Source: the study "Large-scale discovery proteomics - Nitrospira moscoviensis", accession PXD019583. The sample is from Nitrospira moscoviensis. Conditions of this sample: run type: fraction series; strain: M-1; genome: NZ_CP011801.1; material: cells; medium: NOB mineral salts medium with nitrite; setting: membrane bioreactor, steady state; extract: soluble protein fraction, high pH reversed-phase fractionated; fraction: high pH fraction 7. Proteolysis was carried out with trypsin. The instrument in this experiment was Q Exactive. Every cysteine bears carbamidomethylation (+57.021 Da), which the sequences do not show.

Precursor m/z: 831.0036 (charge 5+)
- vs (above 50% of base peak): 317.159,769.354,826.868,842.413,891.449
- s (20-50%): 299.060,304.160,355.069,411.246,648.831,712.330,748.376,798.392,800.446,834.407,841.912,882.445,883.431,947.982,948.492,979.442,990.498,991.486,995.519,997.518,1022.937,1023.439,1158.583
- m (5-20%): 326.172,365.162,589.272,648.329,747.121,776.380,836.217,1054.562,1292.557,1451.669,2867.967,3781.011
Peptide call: FGGMPVAFDQFKDEMASADIVLVSTGAAHYLIGADDVHR (prob. 0.90)
Molecular formula: C185H280N48O57S2
Precursor mass error: -2.7 ppm
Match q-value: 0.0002
Protein: Glutamyl-tRNA reductase (hemA, A0A0K2GC53)
Protein positions: 227-265
Neutral mass: 4149.982 Da
Fragment annotation:
411.246,y3+ +VHR
712.330,y6+ +ADD
769.354,y7+ +G
882.445,y8+ +I
995.519,y9+ +L
1158.583,y10+ +Y
648.329,y11++ +H
798.392,y15++
841.912,y16++ +S
891.449,y17++ +V
947.982,y18++ +L
997.518,y19++ +V
589.272,b6+
1022.937,b19++
648.831,y11++ M+1
842.413,y16++ M+1
1023.439,b19++ M+1